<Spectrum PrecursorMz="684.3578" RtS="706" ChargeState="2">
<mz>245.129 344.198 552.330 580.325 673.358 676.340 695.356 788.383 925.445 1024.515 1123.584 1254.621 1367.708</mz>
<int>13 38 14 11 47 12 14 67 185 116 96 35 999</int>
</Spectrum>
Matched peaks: {"245.129": "b2", "344.198": "b3", "552.330": "a5", "580.325": "b5", "673.358": "y6", "695.356": "b6", "788.383": "y7", "925.445": "y8", "1024.515": "y9", "1123.584": "y10", "1254.621": "y11", "1367.708": "p"}
Assignment: LMVVHDENGVVR [0.99]
Mods: none | Chemical formula: C58H98N18O18S | Monoisotopic mass: 1366.7027 Da | Precursor error: -1.2 ppm | Cleavages seen: 6 of 11 | Source protein: Iron transporter SMF3 (SMF3, Q12078) | Protein's organism: Saccharomyces cerevisiae | Precursor neutral mass: 1366.701 Da | Order not shown by the fragments: E7-R12

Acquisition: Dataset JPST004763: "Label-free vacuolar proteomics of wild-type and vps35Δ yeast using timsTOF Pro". Sample origin: Saccharomyces cerevisiae. Sample conditions: strain: BY4741; material: isolated vacuoles; genotype: wild type; time: stationary phase. Protein cleavage by trypsin. Mass spectrometer: timsTOF Pro.